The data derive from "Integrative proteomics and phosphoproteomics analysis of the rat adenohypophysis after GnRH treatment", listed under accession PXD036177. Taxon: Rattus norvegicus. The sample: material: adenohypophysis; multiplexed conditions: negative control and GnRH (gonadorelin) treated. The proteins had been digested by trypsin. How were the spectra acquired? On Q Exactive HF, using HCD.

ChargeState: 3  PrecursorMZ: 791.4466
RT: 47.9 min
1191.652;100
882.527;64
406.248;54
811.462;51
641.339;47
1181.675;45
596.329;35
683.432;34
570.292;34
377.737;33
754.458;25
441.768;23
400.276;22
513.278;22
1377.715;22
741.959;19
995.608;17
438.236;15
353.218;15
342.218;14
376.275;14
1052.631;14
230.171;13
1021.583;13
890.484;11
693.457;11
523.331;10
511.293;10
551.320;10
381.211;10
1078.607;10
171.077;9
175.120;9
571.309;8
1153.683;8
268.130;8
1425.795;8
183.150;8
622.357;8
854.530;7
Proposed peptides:
1. (tmt)-GLP(ox)GIAGALGEP(ox)GPLGIAGPP(ox)GAR (prob. 65%)
2. another sequence or form (prob. 35%)
Annotated peaks:
ion	m/z
int. P(ox)G	171.077
y1	175.120
intact tag	230.171
int. P(ox)GP	268.130
b2	400.276
int. P(ox)GPLG	438.236
y11++	511.293
y5	513.278
int. P(ox)GPLGI	551.320
y13++	596.329
y7	641.339
b5	683.432
a8	854.530
b8	882.527
b9	995.608
y11	1021.583
b10	1052.631
y12	1078.607
a11	1153.683
b11	1181.675
y13	1191.652
y15	1377.715